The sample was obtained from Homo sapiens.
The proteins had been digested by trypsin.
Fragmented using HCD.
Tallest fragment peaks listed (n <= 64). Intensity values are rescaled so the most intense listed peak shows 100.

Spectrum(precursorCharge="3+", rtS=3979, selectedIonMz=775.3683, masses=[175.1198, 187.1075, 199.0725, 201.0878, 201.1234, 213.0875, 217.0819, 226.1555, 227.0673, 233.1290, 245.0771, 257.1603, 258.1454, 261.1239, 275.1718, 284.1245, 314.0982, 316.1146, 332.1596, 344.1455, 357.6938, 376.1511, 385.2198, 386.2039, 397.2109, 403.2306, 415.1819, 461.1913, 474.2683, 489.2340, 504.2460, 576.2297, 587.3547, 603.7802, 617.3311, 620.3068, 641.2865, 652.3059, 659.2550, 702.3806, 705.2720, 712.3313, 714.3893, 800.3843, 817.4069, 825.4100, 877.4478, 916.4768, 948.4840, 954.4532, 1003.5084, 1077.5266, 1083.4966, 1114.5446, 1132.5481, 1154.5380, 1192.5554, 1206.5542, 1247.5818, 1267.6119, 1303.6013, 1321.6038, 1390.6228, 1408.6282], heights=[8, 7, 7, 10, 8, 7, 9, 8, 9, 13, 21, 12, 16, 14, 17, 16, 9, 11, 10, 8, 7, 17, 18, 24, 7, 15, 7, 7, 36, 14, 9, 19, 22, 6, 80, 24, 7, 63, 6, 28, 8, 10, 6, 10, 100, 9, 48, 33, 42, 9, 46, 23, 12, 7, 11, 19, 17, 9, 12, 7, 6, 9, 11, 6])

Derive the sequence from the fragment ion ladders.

A neutral mass of 2323.083 Da follows from the precursor at m/z 775.3683 with charge 3+.

y ions: C-terminus first, starting mass water plus a proton (19.018):
y2 275.1718: +256.1540 = a gap (could be K + Q, in either order)
y3 403.2306: +128.0588 = Q
y4 474.2683: +71.0377 = A
y5 587.3547: +113.0864 = L/I
y6 702.3806: +115.0259 = D
y7 817.4069: +115.0263 = D
y8 916.4768: +99.0699 = V
y9 1003.5084: +87.0316 = S
y10 1132.5481: +129.0397 = E
y11 1247.5818: +115.0337 = D
Step from the final y ion to the whole peptide (MH+): 1076.51 = a gap, left open

Start at 1.007 (a proton) and follow the b series from the N-terminus:
b2 226.1555: +225.1482 = a gap (could be K + P, in either order)
b4 504.2460: +278.0905 = a gap (could be D + Y, or F + M, or M + M(+15.99), in either order)
b5 617.3311: +113.0851 = L/I
b6 714.3893: +97.0582 = P
b7 877.4478: +163.0585 = Y
b8 948.4840: +71.0362 = A
b9 1077.5266: +129.0426 = E
b10 1192.5554: +115.0288 = D
b11 1321.6038: +129.0484 = E
b12 1408.6282: +87.0244 = S

Combined: [225.1482][278.0905]LPYAEDESVDDLAQ[256.1540]. These steps give only the mass of each gap. Leu and Ile weigh the same, so both are written L.

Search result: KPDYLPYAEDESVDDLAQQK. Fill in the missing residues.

Gap 225.1482 -> KP (225.148)
Gap 278.0905 -> DY (278.090)
Gap 256.1540 -> QK (256.154)
The whole peptide comes to 2323.086 Da, against 2323.083 measured.

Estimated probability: 99%
Peak labels: 275.1718 = y2 +QK; 403.2306 = y3 +Q; 474.2683 = y4 +A; 587.3547 = y5 +L; 702.3806 = y6 +D; 817.4069 = y7 +D; 916.4768 = y8 +V; 1003.5084 = y9 +S; 1132.5481 = y10 +E; 1247.5818 = y11 +D; 226.1555 = b2 +KP; 504.2460 = b4 +DY; 617.3311 = b5 +L; 714.3893 = b6 +P; 357.6938 = b6++; 877.4478 = b7 +Y; 948.4840 = b8 +A; 1077.5266 = b9 +E; 1192.5554 = b10 +D; 1321.6038 = b11 +E; 1408.6282 = b12 +S; 257.1603 = y2-H2O; 258.1454 = y2-NH3; 385.2198 = y3-H2O; 386.2039 = y3-NH3; 800.3843 = y7-NH3; 1114.5446 = y10-H2O; 1390.6228 = b12-H2O; 187.1075 = int. SV; 199.0725 = int. ES-H2O; 201.0878 = int. AE; 213.0875 = int. PD; 217.0819 = int. ES; 227.0673 = int. ED-H2O; 233.1290 = int. PY-CO; 245.0771 = int. ED; 261.1239 = int. PY; 316.1146 = int. AED; 332.1596 = int. PYA; 344.1455 = int. DDL; 376.1511 = int. PDY; 415.1819 = int. DDLA; 489.2340 = int. PDYL; 576.2297 = int. PYAED; 705.2720 = int. PYAEDE